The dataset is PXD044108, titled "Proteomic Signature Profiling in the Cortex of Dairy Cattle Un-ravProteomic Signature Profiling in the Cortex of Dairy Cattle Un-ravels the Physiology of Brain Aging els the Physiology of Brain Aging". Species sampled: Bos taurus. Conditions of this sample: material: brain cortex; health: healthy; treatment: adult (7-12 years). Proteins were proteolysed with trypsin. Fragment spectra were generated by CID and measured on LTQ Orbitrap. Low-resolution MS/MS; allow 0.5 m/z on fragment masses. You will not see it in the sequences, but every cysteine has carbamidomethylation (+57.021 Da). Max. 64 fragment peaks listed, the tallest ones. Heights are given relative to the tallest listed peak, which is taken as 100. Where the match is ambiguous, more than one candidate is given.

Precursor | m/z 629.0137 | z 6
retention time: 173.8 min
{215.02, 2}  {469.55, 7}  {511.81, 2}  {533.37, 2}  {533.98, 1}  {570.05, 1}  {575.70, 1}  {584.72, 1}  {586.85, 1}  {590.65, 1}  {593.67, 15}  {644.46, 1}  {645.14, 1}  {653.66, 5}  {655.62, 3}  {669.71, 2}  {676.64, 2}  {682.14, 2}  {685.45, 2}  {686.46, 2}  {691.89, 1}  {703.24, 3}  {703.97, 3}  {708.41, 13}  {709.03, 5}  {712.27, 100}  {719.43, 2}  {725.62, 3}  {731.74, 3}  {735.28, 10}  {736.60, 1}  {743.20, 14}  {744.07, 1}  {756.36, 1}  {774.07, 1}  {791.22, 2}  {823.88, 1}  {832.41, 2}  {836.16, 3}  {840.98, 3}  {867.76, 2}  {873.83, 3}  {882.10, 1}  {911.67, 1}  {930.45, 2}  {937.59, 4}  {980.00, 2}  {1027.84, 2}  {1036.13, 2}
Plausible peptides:
  VDPVNFKLLSHSLLVTLASHLPSDFTPAVHASLDK - 90%
Modified residues: none | Precursor mass error: +3.6 ppm | Residues whose order the peaks leave open: V1-V15, T16-L21, P22-D24, F25-T26, P27-K35
Peak labels:
| m/z | ion |
|---|---|
| 469.55 | y9++ |
| 593.67 | y11++ |
| 703.24 | y20+++ |
| 743.20 | y14++ |
| 937.59 | y9 |